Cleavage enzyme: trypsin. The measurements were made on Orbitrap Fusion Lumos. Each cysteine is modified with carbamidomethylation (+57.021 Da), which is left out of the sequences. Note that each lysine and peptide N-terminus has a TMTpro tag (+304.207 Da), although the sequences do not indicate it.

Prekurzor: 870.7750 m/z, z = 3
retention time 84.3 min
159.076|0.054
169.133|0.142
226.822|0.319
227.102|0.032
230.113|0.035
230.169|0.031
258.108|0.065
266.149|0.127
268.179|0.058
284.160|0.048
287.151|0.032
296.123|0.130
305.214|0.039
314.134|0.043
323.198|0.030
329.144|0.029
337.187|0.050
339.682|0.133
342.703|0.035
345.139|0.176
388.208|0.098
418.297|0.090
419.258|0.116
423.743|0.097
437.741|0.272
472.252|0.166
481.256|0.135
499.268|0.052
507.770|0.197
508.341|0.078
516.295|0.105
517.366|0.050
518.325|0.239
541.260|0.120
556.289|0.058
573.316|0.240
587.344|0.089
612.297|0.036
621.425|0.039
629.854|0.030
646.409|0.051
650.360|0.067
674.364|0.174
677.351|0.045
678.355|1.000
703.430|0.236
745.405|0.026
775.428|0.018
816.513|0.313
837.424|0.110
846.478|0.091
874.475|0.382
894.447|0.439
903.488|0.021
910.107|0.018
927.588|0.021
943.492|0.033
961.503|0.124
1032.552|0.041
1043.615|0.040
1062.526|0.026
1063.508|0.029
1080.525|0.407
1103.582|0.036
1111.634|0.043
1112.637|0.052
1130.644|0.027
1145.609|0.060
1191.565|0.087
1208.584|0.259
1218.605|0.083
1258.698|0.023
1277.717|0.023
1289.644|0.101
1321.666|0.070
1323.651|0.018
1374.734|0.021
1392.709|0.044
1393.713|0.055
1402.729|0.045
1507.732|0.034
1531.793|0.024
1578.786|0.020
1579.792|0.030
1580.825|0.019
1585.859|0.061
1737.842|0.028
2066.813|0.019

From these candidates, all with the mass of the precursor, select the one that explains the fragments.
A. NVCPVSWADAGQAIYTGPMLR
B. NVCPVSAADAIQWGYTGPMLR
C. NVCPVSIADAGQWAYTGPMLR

Candidate B: NVCPVSAADAIQWGYTGPMLR. b and y ions that find a matching peak: 11 for A, 20 for B and 10 for C.

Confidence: 99%
Matched peaks: 159.08 (int. SA), 230.11 (int. SAA), 258.11 (int. AAD), 266.15 (int. PVS-H2O), 284.16 (int. PVS), 305.21 (cleaved tag), 329.14 (int. AADA), 345.14 (int. SAAD), 419.26 (b1), 499.27 (y4-NH3), 516.30 (y4), 518.33 (b2), 541.26 (int. PVSAAD), 556.29 (y5-NH3), 573.32 (y5), 650.36 (a3), 674.36 (y6), 678.36 (b3), 837.42 (y7), 846.48 (a5), 874.48 (b5), 894.45 (y8), 943.49 (b6-H2O), 961.50 (b6), 1032.55 (b7), 1062.53 (y9-H2O), 1063.51 (y9-NH3), 1080.53 (y9), 1103.58 (b8), 1191.57 (y10-NH3), 1208.58 (y10), 1218.61 (b9), 1289.64 (b10), 1321.67 (y11), 1374.73 (a11), 1392.71 (y12), 1393.71 (y12 iso1), 1402.73 (b11), 1507.73 (y13)